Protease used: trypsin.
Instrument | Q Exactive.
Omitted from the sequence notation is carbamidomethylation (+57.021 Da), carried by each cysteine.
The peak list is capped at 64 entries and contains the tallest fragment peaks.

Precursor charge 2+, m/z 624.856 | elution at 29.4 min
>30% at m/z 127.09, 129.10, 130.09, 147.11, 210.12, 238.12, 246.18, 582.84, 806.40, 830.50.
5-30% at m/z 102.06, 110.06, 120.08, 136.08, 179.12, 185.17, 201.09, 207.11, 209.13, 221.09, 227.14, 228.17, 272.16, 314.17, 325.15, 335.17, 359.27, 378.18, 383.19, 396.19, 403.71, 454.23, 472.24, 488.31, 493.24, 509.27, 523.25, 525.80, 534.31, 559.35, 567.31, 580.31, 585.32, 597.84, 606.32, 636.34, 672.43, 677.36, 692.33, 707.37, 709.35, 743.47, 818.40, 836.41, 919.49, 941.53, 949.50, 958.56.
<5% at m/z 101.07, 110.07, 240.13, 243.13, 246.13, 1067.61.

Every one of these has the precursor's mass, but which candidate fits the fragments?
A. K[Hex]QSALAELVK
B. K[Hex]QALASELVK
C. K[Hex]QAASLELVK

A; K[Hex]QSALAELVK.

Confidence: 90%
Explained peaks:
imm. Q	101.07
imm. E	102.06
y1-H2O	129.10
y1-NH3	130.09
y1	147.11
y2-H2O	228.17
y2	246.18
int SAL	272.16
int LAE	314.17
y3	359.27
y4	488.31
y5	559.35
y6	672.43
y7	743.47
y8	830.50
y9-NH3	941.53
y9	958.56